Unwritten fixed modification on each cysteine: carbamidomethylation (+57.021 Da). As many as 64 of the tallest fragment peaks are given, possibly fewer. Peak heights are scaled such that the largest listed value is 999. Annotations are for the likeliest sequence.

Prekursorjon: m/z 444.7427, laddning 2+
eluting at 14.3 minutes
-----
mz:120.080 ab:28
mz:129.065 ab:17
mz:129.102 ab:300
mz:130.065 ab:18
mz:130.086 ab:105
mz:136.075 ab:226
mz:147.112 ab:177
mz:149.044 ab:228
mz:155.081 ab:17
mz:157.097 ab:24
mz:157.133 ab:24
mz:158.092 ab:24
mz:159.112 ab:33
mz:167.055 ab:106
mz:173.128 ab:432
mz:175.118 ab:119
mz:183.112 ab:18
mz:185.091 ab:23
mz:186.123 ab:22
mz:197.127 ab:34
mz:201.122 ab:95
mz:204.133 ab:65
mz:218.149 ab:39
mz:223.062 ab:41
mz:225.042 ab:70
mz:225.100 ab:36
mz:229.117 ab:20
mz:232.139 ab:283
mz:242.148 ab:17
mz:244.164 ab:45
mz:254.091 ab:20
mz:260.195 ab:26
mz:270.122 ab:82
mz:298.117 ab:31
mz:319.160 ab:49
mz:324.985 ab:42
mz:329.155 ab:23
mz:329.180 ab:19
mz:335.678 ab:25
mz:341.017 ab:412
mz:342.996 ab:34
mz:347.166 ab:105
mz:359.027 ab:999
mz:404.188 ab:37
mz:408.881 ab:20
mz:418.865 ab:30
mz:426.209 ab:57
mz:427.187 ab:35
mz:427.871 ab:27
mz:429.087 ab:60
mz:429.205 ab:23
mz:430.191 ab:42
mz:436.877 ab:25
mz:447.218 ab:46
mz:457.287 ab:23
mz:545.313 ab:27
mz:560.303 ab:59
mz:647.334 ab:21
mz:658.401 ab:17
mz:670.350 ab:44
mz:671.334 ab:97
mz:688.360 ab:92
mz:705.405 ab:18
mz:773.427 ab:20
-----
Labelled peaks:
147.112  y1 +K
204.133  y2 +G
319.160  y3 +D
447.218  y4 +Q
560.303  y5 +I
688.360  y6 +Q
201.122  b2 +TV
329.180  b3 +Q
129.102  y1-H2O
130.086  y1-NH3
186.123  y2-H2O
429.205  y4-H2O
430.191  y4-NH3
670.350  y6-H2O
671.334  y6-NH3
335.678  y6-H2O++
183.112  b2-H2O
173.128  a2
Candidate: TVQIQDGK
Match probability: 0.99
Alternative assignments: n/a
Modifications: none
Elemental formula: C37H65N11O14
Calculated mass: 887.4712 Da
Precursor error: -0.4 ppm
Taxon: Mus musculus
Order not fixed by the main ion series: T1-V2

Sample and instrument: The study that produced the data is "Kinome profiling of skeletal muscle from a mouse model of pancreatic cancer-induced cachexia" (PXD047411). The sample was taken from Mus musculus. The sample: strain: C57BL/6J; material: quadriceps muscle; extract: multiplexed kinase inhibitor bead enrichment. enzyme=trypsin. Instrument: Q Exactive HF; fragmentation: HCD.